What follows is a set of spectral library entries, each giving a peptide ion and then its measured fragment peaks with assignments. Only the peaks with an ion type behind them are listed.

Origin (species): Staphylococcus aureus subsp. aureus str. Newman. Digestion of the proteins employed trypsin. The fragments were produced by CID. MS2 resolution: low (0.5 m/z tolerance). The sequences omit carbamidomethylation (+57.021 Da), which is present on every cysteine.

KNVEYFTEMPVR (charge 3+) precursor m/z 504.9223
175.12	15 y_1
366.78	18 y_6^2
371.21	100 y_3
440.44	30 y_7^2
441.74	32 b_7^2
485.36	20 y_4-NH3
571.79	56 b_9^2
631.40	52 y_5
634.54	68 b_5
635.48	13 b_5 isotope
683.87	24 y_11-H2O^2
732.49	29 y_6
781.47	27 b_6
1011.52	22 b_8
Confidence: 99%